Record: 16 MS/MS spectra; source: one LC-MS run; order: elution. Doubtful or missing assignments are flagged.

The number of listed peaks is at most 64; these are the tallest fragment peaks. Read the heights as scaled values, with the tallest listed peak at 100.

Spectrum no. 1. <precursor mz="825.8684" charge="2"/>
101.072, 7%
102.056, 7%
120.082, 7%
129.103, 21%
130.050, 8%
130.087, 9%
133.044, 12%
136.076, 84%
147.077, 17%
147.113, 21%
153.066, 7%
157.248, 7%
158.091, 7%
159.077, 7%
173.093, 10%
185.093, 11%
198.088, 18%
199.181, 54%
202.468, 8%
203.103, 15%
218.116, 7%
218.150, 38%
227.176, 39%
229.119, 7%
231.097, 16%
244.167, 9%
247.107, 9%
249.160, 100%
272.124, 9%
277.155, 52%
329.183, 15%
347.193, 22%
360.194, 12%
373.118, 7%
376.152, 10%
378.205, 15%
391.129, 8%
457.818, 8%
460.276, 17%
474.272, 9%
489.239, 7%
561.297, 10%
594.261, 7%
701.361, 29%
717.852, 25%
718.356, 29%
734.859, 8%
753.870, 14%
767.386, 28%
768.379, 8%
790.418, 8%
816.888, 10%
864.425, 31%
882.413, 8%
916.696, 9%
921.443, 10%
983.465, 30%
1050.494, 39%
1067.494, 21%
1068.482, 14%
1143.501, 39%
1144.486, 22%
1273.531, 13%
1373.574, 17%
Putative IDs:
* LYTEC[Carbamidomethyl]TDGSYIEAK at M+1: 90%
Elemental formula: C71H108N16O27S
Theoretical neutral mass: 1648.7291 Da
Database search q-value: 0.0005
Source protein: alpha,alpha-trehalose-phosphate synthase (UDP-forming) (AXG93_2852s1030, A0A176WKJ3)
Protein positions: 686-699
Organism: Marchantia polymorpha
What each peak is: y1 = 147.113 | y2 = 218.150 | y3 = 347.193 | y4 = 460.276 | y7 = 767.386 | y8 = 882.413 | y9 = 983.465 | y10 = 1143.501 | y12 = 1373.574 | b2 = 277.155 | b3 = 378.205 | y1-H2O = 129.103 | y1-NH3 = 130.087 | y3-H2O = 329.183 | y8-H2O = 864.425 | b3-H2O = 360.194 | b4-H2O = 489.239 | a2 = 249.160 | int TE-CO = 203.103 | int TE = 231.097 | int TEC[Carbamidomethyl]-H2O = 373.118 | int TEC[Carbamidomethyl] = 391.129 | imm E = 102.056 | imm C(cam) = 133.044 | imm Y = 136.076

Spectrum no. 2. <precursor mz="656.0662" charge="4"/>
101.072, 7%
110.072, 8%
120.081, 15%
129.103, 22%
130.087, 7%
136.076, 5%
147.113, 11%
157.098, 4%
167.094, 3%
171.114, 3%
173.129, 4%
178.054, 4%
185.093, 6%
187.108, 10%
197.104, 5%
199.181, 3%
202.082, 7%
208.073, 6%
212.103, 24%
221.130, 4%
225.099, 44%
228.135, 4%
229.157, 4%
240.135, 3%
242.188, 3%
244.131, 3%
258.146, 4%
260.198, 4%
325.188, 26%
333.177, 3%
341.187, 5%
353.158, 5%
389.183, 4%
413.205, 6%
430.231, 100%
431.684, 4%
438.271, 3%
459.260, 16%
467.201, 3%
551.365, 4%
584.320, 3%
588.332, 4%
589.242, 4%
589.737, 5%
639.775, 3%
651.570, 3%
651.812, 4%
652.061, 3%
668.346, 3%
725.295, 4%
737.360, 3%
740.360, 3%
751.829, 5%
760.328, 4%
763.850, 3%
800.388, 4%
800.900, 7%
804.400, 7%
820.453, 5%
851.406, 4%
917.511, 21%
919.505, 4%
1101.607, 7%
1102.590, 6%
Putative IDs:
* SHQSNGNHAEDVKDPSPGLNEFLK at M+1: 90%
Elemental formula: C111H170N34O40
Theoretical neutral mass: 2619.2314 Da
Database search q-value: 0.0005
Source protein: Thioredoxin domain-containing protein (AXG93_17s1020, A0A176VHX6)
Protein positions: 138-161
Organism: Marchantia polymorpha
What each peak is: y1 = 147.113 | y2 = 260.198 | y7 = 820.453 | y8 = 917.511 | y8++ = 459.260 | y10 = 1101.607 | b2 = 225.099 | b3 = 353.158 | b7 = 725.295 | b8++ = 431.684 | b9++ = 467.201 | b11++ = 589.242 | b14++ = 760.328 | y1-H2O = 129.103 | y1-NH3 = 130.087 | y2-H2O = 242.188 | a2 = 197.104 | imm Q = 101.072 | imm H = 110.072 | imm F = 120.081

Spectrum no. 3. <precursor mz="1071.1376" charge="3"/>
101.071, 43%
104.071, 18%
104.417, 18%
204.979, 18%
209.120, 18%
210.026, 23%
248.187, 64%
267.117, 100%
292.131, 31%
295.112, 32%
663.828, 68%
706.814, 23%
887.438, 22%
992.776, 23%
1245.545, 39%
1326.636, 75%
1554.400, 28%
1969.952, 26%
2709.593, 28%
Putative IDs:
* MYQGGAGGPPTGHADDDDAAPSGAGAGPKIEEVD at M+1: 60%
* something else: 40%
What each peak is: y14 = 1326.636 | y14++ = 663.828 | b2 = 295.112 | a2 = 267.117 | imm Q = 101.071

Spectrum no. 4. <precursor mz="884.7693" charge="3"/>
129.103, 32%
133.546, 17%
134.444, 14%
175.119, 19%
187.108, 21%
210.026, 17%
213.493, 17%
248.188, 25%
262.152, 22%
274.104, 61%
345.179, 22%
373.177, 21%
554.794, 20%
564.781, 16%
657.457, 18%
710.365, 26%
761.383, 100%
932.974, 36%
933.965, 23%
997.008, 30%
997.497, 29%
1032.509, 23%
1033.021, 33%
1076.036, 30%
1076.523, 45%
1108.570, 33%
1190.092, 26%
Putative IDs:
* SGEVQSAETSAGKPDVPHLPSVSESR at M+1: 90%
Elemental formula: C110H179N33O43
Theoretical neutral mass: 2650.2835 Da
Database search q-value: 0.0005
What each peak is: y1 = 175.119 | y2 = 262.152 | y7 = 761.383 | y10 = 1108.570 | y10++ = 554.794 | y13++ = 710.365 | y19++ = 997.008 | y20++ = 1032.509 | y21++ = 1076.036 | b3 = 274.104 | b4 = 373.177 | a4 = 345.179 | int SV = 187.108

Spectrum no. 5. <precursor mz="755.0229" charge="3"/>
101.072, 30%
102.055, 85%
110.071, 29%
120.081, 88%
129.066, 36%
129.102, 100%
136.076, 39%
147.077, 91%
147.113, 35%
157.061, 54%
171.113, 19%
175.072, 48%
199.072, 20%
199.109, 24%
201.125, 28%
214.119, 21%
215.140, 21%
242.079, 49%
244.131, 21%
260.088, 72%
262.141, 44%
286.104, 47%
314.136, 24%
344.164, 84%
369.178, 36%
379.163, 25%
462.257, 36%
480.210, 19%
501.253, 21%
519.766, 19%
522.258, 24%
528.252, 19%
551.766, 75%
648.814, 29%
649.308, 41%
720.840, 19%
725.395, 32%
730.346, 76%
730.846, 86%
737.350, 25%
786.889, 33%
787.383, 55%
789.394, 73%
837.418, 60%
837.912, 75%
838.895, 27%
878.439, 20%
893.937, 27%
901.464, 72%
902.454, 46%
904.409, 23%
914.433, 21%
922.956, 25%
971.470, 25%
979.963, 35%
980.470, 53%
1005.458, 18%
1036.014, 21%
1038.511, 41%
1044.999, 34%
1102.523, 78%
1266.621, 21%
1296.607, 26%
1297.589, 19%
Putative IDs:
* SSEN[Deamidated]GLTLYSNGHPNEVSLDK at M+1: 50%
* SSENGLTLYSN[Deamidated]GHPNEVSLDK at M+1: 40%
What each peak is (top candidate): y1 = 147.113 | y2 = 262.141 | y4 = 462.257 | y8 = 901.464 | y9++ = 519.766 | y12++ = 648.814 | y13++ = 730.346 | y14++ = 786.889 | y15++ = 837.418 | b2 = 175.072 | y1-H2O = 129.102 | y2-H2O = 244.131 | y7-NH3 = 787.383 | y18-NH3++ = 971.470 | b2-H2O = 157.061 | b3-H2O = 286.104 | a2 = 147.077 | imm E = 102.055 | imm H = 110.071 | imm Y = 136.076 | y13++ isotope = 730.846 | y15++ isotope = 837.912

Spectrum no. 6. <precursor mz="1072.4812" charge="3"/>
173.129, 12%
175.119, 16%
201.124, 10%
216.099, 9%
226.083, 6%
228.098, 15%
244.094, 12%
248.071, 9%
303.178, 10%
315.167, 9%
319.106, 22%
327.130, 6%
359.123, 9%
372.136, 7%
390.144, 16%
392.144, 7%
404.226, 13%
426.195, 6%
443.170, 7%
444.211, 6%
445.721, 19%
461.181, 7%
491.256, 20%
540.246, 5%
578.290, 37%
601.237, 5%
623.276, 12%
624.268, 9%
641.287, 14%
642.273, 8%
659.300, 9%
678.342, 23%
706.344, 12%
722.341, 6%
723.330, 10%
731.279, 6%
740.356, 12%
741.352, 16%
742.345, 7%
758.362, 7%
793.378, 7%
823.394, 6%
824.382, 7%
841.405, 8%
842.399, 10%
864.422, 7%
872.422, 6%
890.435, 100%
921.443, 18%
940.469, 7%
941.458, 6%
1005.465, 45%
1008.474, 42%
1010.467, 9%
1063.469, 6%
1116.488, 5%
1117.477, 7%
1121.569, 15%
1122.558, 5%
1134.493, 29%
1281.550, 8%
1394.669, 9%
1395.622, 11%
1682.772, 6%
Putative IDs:
* SLNENTVTVGDNSLEDENFEDPSQSSTQR at M+3: 95%
Elemental formula: C129H202N38O58
Theoretical neutral mass: 3211.4025 Da
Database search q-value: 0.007
Source protein: Uncharacterized protein (MARPO_0077s0041, A0A2R6WLL1)
Protein positions: 631-659
Organism: Marchantia polymorpha
What each peak is: y1 = 175.119 | y2 = 303.178 | y3 = 404.226 | y4 = 491.256 | y5 = 578.290 | y6 = 706.344 | y7 = 793.378 | y8 = 890.435 | y8++ = 445.721 | y9 = 1005.465 | y10 = 1134.493 | y11 = 1281.550 | y11++ = 641.287 | y12 = 1395.622 | b2 = 201.124 | b3 = 315.167 | b4 = 444.211 | b6 = 659.300 | b7 = 758.362 | y8-H2O = 872.422 | y10-H2O = 1116.488 | y10-NH3 = 1117.477 | b4-H2O = 426.195 | b5-H2O = 540.246 | b6-NH3 = 642.273 | b7-H2O = 740.356 | b7-NH3 = 741.352 | b8-H2O = 841.405 | b8-NH3 = 842.399 | b9-H2O = 940.469 | b9-NH3 = 941.458 | a2 = 173.129 | int NT = 216.099 | int NE-H2O = 226.083 | int NE = 244.094 | int FED = 392.144

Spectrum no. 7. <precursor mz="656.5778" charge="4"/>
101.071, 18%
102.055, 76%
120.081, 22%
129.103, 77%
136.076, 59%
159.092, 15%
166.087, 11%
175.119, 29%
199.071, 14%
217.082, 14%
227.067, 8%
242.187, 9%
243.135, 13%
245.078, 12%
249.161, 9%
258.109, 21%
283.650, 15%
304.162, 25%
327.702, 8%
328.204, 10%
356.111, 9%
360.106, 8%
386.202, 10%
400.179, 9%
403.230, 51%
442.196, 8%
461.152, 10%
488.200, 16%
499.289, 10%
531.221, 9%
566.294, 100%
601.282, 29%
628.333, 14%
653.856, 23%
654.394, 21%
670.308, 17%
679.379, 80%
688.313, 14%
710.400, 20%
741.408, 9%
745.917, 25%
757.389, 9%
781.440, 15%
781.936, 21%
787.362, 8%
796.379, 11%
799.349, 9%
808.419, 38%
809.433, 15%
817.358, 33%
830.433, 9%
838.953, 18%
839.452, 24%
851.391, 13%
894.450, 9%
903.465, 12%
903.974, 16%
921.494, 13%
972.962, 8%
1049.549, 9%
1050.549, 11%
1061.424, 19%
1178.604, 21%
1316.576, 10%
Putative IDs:
* KDEDLSEEDAALKEQLELYVER at M+1: 99%
Elemental formula: C112H180N28O44
Theoretical neutral mass: 2621.2708 Da
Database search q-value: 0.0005
What each peak is: y1 = 175.119 | y2 = 304.162 | y3 = 403.230 | y4 = 566.294 | y4++ = 283.650 | y5 = 679.379 | y6 = 808.419 | y7 = 921.494 | y8 = 1049.549 | y9 = 1178.604 | y10++ = 653.856 | y11++ = 710.400 | y12++ = 745.917 | y13++ = 781.440 | y14++ = 838.953 | y15++ = 903.465 | b4 = 488.200 | b5 = 601.282 | b6 = 688.313 | b7 = 817.358 | b9 = 1061.424 | b9++ = 531.221 | b12 = 1316.576 | b14++ = 787.362 | b15++ = 851.391 | y3-NH3 = 386.202 | y14-NH3++ = 830.433 | y15-H2O++ = 894.450 | b6-H2O = 670.308 | b7-H2O = 799.349 | b7-H2O++ = 400.179 | int SE-H2O = 199.071 | int SE = 217.082 | int DE-H2O = 227.067 | int LK = 242.187 | int LE = 243.135 | int DE = 245.078 | int EQ = 258.109 | int DED = 360.106 | int SEED = 461.152 | int LKEQ = 499.289 | imm Q = 101.071 | imm E = 102.055 | imm Y = 136.076 | y13++ isotope = 781.936 | y14++ isotope = 839.452 | y15++ isotope = 903.974 | y8 isotope = 1050.549

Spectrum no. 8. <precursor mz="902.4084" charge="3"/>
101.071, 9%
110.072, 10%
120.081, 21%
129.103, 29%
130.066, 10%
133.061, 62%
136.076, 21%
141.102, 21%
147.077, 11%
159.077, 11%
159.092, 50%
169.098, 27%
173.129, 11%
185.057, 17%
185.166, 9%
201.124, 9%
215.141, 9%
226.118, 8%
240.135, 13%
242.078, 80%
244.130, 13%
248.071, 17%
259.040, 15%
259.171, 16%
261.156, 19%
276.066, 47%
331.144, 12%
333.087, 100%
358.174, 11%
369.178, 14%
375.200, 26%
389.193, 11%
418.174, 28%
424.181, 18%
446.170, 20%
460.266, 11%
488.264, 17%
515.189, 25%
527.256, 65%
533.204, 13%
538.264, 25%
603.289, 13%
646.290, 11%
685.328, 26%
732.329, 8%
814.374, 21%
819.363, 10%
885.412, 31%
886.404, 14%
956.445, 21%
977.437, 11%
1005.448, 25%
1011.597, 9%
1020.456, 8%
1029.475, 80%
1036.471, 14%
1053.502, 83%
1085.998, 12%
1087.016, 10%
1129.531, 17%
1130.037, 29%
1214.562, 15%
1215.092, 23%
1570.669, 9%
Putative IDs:
* DC[Carbamidomethyl]GLSLPGPHVDESWPAAEFYNNK at M+2: 99%
Elemental formula: C120H171N31O39S
Theoretical neutral mass: 2702.2071 Da
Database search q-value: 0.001
Source protein: C-CAP/cofactor C-like domain-containing protein (AXG93_613s1030, A0A176VNS2)
Protein positions: 170-193
Organism: Marchantia polymorpha
What each peak is: y2 = 261.156 | y3 = 375.200 | y4 = 538.264 | y5 = 685.328 | y6 = 814.374 | y7 = 885.412 | y8 = 956.445 | y9 = 1053.502 | y9++ = 527.256 | y13 = 1570.669 | y18++ = 1029.475 | y19++ = 1085.998 | y20++ = 1129.531 | b2 = 276.066 | b3 = 333.087 | b4 = 446.170 | b5 = 533.204 | b6 = 646.290 | y1-H2O = 129.103 | y2-NH3 = 244.130 | y3-NH3 = 358.174 | y9-NH3 = 1036.471 | y18-H2O++ = 1020.456 | b5-H2O = 515.189 | a2 = 248.071 | a4 = 418.174 | int PA-CO = 141.102 | int PA = 169.098 | int LS-CO = 173.129 | int LS = 201.124 | int PAA = 240.135 | int C[Carbamidomethyl]GL = 331.144 | int PAAE = 369.178 | int PGPH = 389.193 | int PGPHV = 488.264 | int PGPHVD = 603.289 | imm H = 110.072 | imm F = 120.081 | imm Y = 136.076 | imm W = 159.092 | y20++ isotope = 1130.037

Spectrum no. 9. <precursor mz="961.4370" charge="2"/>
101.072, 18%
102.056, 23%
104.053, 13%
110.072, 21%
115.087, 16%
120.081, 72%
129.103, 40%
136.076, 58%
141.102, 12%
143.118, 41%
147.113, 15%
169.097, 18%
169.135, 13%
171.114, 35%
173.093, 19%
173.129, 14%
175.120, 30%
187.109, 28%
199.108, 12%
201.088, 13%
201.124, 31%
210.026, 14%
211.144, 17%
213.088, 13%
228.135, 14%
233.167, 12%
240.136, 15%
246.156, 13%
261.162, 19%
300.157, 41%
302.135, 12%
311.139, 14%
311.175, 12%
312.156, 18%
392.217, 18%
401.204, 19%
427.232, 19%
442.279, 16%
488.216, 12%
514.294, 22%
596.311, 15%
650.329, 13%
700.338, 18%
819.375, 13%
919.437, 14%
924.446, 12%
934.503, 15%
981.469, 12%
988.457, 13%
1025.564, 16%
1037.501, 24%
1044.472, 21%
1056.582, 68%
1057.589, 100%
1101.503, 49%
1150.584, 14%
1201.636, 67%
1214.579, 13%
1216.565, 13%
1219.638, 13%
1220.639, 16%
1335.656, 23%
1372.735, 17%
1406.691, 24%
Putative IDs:
* GLEMGSMLGGPM[Oxidation]FGFGTSK at M+2: 90%
Elemental formula: C83H130N20O26S3
Theoretical neutral mass: 1918.8627 Da
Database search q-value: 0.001
What each peak is: y1 = 147.113 | y4 = 392.217 | y6 = 596.311 | y10 = 1044.472 | y11 = 1101.503 | y12 = 1214.579 | b2 = 171.114 | b3 = 300.157 | b5 = 488.216 | b8 = 819.375 | y1-H2O = 129.103 | y11-CH4SO = 1037.501 | y12-CH4SO = 1150.584 | a2 = 143.118 | int LGG = 228.135 | imm E = 102.056 | imm M = 104.053 | imm F = 120.081

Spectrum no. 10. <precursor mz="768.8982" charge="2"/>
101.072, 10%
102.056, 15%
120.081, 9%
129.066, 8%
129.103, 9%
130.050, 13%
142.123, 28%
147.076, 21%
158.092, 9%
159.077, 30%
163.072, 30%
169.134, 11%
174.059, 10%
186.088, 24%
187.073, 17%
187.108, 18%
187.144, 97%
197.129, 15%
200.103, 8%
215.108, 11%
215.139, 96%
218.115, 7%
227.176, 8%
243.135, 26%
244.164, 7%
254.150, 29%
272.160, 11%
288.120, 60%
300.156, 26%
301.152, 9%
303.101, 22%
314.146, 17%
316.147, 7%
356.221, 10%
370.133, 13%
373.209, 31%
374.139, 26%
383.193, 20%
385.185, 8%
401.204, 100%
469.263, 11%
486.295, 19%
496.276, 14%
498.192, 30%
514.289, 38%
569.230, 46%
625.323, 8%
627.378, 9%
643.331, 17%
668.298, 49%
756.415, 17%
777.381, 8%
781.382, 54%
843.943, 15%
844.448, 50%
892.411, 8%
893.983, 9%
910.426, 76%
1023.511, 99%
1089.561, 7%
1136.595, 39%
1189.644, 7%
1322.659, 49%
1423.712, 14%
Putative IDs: not identified

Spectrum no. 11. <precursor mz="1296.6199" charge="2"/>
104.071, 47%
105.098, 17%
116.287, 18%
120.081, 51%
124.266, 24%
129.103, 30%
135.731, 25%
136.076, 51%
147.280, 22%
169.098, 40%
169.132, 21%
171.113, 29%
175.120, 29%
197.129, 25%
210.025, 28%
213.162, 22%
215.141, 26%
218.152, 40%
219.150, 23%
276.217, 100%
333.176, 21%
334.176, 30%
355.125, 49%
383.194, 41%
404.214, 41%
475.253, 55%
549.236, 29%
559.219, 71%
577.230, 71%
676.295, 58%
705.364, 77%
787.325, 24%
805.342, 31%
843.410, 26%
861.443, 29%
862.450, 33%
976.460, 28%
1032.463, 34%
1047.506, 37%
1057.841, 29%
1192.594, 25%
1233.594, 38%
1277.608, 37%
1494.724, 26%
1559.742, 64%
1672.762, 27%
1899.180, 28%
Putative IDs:
* SDC[Carbamidomethyl]TLVEINPLAETADGVMVAADAK at M+2: 80%
* SDC[Carbamidomethyl]TLVEIN[Deamidated]PLAETADGVMVAADAK at M+1: 10%
What each peak is (top candidate): y2 = 218.152 | y3 = 333.176 | y4 = 404.214 | y5 = 475.253 | y7 = 705.364 | y9 = 861.443 | y10 = 976.460 | y11 = 1047.506 | y13 = 1277.608 | b5 = 577.230 | b6 = 676.295 | b7 = 805.342 | b9 = 1032.463 | y1-H2O = 129.103 | b5-H2O = 559.219 | b7-H2O = 787.325 | a5 = 549.236 | y9 isotope = 862.450

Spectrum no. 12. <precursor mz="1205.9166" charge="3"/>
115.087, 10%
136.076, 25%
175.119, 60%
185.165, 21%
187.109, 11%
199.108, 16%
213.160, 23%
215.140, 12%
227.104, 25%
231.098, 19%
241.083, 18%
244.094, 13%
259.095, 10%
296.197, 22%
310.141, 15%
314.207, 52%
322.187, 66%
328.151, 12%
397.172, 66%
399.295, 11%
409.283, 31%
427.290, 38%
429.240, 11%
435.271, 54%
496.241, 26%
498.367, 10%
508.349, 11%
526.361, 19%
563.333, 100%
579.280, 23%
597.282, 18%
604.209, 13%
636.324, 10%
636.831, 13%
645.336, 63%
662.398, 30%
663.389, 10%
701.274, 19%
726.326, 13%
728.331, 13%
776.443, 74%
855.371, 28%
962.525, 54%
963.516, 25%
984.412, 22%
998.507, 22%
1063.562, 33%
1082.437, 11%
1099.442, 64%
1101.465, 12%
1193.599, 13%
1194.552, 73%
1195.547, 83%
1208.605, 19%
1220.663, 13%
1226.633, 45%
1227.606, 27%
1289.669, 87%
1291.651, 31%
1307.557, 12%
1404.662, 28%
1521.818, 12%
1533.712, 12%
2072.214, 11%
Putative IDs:
* LVTIVDQNDIDPPSDVTEEEDPETWNVQLFR at M+2: 99%
Elemental formula: C158H241N39O58
Theoretical neutral mass: 3612.7108 Da
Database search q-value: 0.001
What each peak is: y1 = 175.119 | y2 = 322.187 | y3 = 435.271 | y4 = 563.333 | y5 = 662.398 | y6 = 776.443 | y7 = 962.525 | y8 = 1063.562 | y10 = 1289.669 | y10++ = 645.336 | y12 = 1533.712 | y20++ = 1194.552 | b2 = 213.160 | b3 = 314.207 | b4 = 427.290 | b5 = 526.361 | b9 = 998.507 | b11 = 1226.633 | y10-H2O++ = 636.324 | y10-NH3++ = 636.831 | b3-H2O = 296.197 | b4-H2O = 409.283 | b5-H2O = 508.349 | b11-H2O = 1208.605 | a2 = 185.165 | a4 = 399.295 | a5 = 498.367 | int PE-CO = 199.108 | int TI = 215.140 | int PE = 227.104 | int TE = 231.098 | int EE-H2O = 241.083 | int DQ = 244.094 | int EE = 259.095 | int DPP = 310.141 | int PET = 328.151 | int DPPS = 397.172 | int PPSDV = 496.241

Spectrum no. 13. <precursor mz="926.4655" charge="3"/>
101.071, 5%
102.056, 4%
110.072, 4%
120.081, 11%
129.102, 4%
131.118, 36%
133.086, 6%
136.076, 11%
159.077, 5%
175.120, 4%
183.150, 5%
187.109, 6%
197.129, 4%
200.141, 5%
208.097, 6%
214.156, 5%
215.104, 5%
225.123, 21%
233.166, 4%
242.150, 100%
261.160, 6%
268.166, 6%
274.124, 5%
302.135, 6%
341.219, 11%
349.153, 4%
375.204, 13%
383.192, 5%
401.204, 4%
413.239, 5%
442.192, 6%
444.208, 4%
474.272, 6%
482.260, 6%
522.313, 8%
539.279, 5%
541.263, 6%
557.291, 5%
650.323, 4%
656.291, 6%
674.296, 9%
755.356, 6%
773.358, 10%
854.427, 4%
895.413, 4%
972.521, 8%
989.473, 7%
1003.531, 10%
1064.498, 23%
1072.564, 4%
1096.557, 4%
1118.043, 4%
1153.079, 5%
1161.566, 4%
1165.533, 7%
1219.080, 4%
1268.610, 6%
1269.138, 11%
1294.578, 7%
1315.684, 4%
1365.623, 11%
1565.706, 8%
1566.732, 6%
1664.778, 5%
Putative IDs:
* LQVDSASVDVVVSLAETPGHHSSLC[Carbamidomethyl]LG: 90%
Elemental formula: C118H193N33O42S
Theoretical neutral mass: 2776.3702 Da
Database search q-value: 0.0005
Source protein: Anamorsin homolog (Mp_5g14280, A0AAF6BI97)
Protein positions: 52-78
Organism: Marchantia polymorpha
Peptide ends: one end was not made by the enzyme
What each peak is: y3 = 349.153 | y7 = 773.358 | y10 = 1064.498 | y11 = 1165.533 | y12 = 1294.578 | y13 = 1365.623 | y15 = 1565.706 | y16 = 1664.778 | y19++ = 989.473 | y22++ = 1118.043 | y23++ = 1161.566 | y24++ = 1219.080 | y25++ = 1268.610 | b2 = 242.150 | b3 = 341.219 | y7-H2O = 755.356 | y13-H2O++ = 674.296 | b2-NH3 = 225.123 | b11-NH3 = 1096.557 | a2 = 214.156 | int SA = 159.077 | int SV = 187.109 | int VD = 215.104 | int VDS = 302.135 | int SVDV = 401.204 | int VDVV = 413.239 | imm Q = 101.071 | imm E = 102.056 | imm H = 110.072

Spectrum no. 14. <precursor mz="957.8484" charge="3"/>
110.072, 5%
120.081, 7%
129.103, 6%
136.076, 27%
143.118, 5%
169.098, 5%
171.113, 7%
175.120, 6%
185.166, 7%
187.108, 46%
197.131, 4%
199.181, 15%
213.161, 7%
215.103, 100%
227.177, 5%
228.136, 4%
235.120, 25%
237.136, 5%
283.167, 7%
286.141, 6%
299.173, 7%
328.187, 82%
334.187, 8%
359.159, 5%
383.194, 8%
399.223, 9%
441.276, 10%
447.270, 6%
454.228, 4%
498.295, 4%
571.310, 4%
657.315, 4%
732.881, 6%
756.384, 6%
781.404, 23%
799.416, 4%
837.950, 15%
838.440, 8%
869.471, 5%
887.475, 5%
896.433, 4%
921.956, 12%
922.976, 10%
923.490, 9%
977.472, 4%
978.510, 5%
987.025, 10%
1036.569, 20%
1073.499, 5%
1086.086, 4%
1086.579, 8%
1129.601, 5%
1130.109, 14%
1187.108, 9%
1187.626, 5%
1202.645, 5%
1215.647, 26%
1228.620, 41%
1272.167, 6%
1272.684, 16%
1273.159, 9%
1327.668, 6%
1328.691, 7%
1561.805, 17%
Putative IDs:
* DVLLGDSVVQAVLPHVPITQEEINER at M+1: 99%
Elemental formula: C126H208N34O42
Theoretical neutral mass: 2869.5185 Da
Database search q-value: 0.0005
What each peak is: y1 = 175.120 | y10 = 1228.620 | y11 = 1327.668 | y12++ = 732.881 | y13 = 1561.805 | y13++ = 781.404 | y14++ = 837.950 | y15++ = 887.475 | y17++ = 987.025 | y18++ = 1036.569 | y19++ = 1086.086 | y20++ = 1129.601 | y21++ = 1187.108 | y22++ = 1215.647 | y23++ = 1272.167 | b2 = 215.103 | b3 = 328.187 | b4 = 441.276 | b5 = 498.295 | b8 = 799.416 | y17-NH3++ = 978.510 | a2 = 187.108 | int LG-CO = 143.118 | int LG = 171.113 | int VL-CO = 185.166 | int VP = 197.131 | int LL-CO = 199.181 | int VL = 213.161 | int LL = 227.177 | int VQ = 228.136 | int PH = 235.120 | int HV = 237.136 | int LGD = 286.141 | int VQA = 299.173 | int PHV = 334.187 | int TQE = 359.159 | int LLGD = 399.223 | int VLPH = 447.270 | imm H = 110.072 | y19++ isotope = 1086.579 | y20++ isotope = 1130.109

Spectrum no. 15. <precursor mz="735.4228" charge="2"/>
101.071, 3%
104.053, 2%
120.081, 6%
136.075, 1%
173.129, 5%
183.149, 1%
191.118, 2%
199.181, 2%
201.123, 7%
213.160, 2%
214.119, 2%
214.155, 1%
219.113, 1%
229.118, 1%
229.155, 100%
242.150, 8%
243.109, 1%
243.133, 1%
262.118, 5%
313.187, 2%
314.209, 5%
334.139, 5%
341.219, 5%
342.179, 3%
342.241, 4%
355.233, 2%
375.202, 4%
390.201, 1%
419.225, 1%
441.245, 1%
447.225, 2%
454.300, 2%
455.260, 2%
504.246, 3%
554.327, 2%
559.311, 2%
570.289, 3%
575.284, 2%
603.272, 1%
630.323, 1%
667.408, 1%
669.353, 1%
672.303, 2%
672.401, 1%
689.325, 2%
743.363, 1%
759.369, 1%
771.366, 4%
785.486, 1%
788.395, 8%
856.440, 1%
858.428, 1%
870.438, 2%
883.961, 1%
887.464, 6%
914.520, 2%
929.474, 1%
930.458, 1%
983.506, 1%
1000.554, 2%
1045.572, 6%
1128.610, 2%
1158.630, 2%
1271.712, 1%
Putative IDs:
* AFDLQNVVIQIPL: 99%
Elemental formula: C69H112N16O19
Theoretical neutral mass: 1468.8290 Da
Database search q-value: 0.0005
Peptide ends: one end was not made by the enzyme
What each peak is: y2 = 229.155 | y3 = 342.241 | b2 = 219.113 | b3 = 334.139 | b4 = 447.225 | b5 = 575.284 | b6 = 689.325 | b7 = 788.395 | b8 = 887.464 | b9 = 1000.554 | b10 = 1128.610 | b6-NH3 = 672.303 | b7-NH3 = 771.366 | b8-NH3 = 870.438 | a2 = 191.118 | int DL-CO = 201.123 | int VI = 213.160 | int NV = 214.119 | int LQ-CO = 214.155 | int DL = 229.118 | int LQ = 242.150 | int QN = 243.109 | int NVV = 313.187 | int VIQ = 341.219 | int QNV = 342.179 | int IQI = 355.233 | int QNVV = 441.245 | int VIQI = 454.300 | int LQNV = 455.260 | int FDLQ = 504.246 | imm Q = 101.071 | imm F = 120.081

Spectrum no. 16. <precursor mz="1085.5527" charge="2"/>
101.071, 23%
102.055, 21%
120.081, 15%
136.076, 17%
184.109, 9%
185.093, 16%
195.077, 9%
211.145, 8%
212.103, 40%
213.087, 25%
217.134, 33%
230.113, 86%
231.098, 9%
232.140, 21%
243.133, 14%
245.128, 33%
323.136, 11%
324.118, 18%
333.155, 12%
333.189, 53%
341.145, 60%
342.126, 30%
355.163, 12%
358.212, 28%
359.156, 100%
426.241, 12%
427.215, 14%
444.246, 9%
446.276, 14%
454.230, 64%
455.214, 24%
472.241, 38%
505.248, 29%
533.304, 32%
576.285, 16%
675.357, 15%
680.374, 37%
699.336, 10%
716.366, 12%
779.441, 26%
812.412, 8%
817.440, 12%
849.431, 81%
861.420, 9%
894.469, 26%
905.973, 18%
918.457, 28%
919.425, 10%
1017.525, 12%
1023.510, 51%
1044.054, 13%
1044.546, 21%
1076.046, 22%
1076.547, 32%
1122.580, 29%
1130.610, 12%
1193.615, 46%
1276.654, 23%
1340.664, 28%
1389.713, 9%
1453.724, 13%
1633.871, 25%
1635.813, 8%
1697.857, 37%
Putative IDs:
* QTELPFLM[Oxidation]AVEDVFSITGR at M+1: 99%
Elemental formula: C97H153N23O31S
Theoretical neutral mass: 2168.0824 Da
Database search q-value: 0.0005
What each peak is: y2 = 232.140 | y3 = 333.189 | y4 = 446.276 | y5 = 533.304 | y6 = 680.374 | y7 = 779.441 | y8 = 894.469 | y9 = 1023.510 | y10 = 1122.580 | y11 = 1193.615 | y13 = 1453.724 | y15 = 1697.857 | y15++ = 849.431 | y16++ = 905.973 | b2 = 230.113 | b3 = 359.156 | b4 = 472.241 | b6 = 716.366 | y12-CH4SO = 1276.654 | b2-H2O = 212.103 | b2-NH3 = 213.087 | b3-H2O = 341.145 | b3-NH3 = 342.126 | b4-H2O = 454.230 | b4-NH3 = 455.214 | b6-NH3 = 699.336 | b7-NH3 = 812.412 | a1 = 101.071 | a4 = 444.246 | parent-H2O++ = 1076.046 | int LP = 211.145 | int PF-CO = 217.134 | int TE = 231.098 | int EL = 243.133 | int PF = 245.128 | int LPF = 358.212 | int PFLM[Oxidation] = 505.248 | int PFLM[Oxidation]A = 576.285 | int PFLM[Oxidation]AV = 675.357 | imm E = 102.055 | imm F = 120.081 | parent-H2O++ isotope = 1076.547

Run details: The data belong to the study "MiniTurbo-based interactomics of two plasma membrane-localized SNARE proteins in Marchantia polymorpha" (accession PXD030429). Sample from Marchantia polymorpha. Cleavage enzyme: trypsin. Tandem mass spectra were obtained on Q Exactive by means of HCD fragmentation.